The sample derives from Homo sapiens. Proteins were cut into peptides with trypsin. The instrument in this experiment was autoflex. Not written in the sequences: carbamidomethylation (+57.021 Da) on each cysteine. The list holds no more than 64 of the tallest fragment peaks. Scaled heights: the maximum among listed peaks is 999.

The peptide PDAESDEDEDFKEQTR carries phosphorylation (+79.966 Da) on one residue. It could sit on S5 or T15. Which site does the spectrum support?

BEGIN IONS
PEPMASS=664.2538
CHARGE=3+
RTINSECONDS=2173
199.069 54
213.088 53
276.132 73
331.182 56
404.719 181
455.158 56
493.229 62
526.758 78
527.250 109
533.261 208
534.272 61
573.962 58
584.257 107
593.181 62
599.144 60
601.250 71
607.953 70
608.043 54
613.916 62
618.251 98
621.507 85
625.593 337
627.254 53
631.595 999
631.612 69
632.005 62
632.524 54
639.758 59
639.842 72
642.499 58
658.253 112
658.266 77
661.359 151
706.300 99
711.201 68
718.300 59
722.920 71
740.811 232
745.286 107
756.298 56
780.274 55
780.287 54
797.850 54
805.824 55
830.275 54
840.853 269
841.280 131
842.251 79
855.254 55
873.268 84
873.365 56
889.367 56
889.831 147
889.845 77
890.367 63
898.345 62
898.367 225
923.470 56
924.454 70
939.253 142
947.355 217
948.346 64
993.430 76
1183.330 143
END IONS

So it is S5: PDAES(+79.97)DEDEDFKEQTR. y6^2+ at 404.719, y4 at 533.261 and y5 at 661.359 will fit S5 but will not fit T15.

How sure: almost certain, 99%
Assignments:
m/z 533.261: y4
m/z 661.359: y5
m/z 331.182: y5^2+
m/z 404.719: y6^2+
m/z 923.470: y7
m/z 526.758: y8^2+
m/z 584.257: y9^2+
m/z 706.300: y11^2+
m/z 889.845: y14^2+
m/z 947.355: y15^2+
m/z 213.088: b2
m/z 939.253: b8
m/z 1183.330: b10
m/z 740.811: y12-H3PO4^2+
m/z 840.853: y14-H3PO4^2+
m/z 898.367: y15-H3PO4^2+
m/z 841.280: b8-H3PO4
m/z 745.286: b13-H3PO4^2+
m/z 631.595: precursor-H3PO4^3+
m/z 658.253: precursor-H2O^3+